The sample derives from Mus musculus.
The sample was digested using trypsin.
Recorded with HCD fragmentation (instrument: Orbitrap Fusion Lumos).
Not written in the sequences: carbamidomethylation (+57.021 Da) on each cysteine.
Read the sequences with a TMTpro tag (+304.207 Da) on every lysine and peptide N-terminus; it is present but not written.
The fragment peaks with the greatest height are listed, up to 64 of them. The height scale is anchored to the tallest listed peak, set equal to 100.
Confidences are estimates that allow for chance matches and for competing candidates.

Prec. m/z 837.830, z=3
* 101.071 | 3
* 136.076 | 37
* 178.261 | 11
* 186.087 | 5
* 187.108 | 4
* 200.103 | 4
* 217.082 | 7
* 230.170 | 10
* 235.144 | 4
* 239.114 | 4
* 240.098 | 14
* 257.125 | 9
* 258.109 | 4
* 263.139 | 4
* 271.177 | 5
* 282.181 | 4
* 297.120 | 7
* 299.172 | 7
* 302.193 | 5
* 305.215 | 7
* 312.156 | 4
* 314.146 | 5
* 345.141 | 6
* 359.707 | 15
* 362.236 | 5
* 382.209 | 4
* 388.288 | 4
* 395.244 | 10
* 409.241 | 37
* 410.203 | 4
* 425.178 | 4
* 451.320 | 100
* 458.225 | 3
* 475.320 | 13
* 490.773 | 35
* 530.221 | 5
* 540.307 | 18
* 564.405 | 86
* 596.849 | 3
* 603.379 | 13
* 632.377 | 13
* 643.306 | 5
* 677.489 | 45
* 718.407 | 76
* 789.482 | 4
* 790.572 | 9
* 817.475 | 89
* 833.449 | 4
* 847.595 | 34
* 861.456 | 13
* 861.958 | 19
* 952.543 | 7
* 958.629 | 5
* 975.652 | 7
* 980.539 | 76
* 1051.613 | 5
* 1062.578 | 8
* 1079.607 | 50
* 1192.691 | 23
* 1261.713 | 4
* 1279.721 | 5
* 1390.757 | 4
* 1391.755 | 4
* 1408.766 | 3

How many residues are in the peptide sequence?
Residue count: 17.

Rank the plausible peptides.
GIQDVYVLSEQQGLLLK (very strong, 99%)

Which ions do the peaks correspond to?
y1 = 451.320 | y2 = 564.405 | y3 = 677.489 | y4 = 790.572 | y5 = 847.595 | y6 = 975.652 | b1 = 362.236 | b2 = 475.320 | b3 = 603.379 | b4 = 718.407 | b5 = 817.475 | b6 = 980.539 | b7 = 1079.607 | b8 = 1192.691 | b9 = 1279.721 | b10 = 1408.766 | y6-NH3 = 958.629 | b7-NH3 = 1062.578 | b9-H2O = 1261.713 | b10-H2O = 1390.757 | a5 = 789.482 | a6 = 952.543 | a7 = 1051.613 | internal-QG = 186.087 | internal-SE = 217.082 | internal-VY-CO = 235.144 | internal-EQ-H2O = 240.098 | internal-QQ = 257.125 | internal-EQ = 258.109 | internal-VY = 263.139 | internal-QGL = 299.172 | internal-QQG = 314.146 | internal-SEQ = 345.141 | internal-LSEQ = 458.225 | imm Q = 101.071 | imm Y = 136.076 | tag ion = 305.215 | b10-H2O isotope = 1391.755

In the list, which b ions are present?
b1, b2, b3, b4, b5, b6, b7, b8, b9 and b10.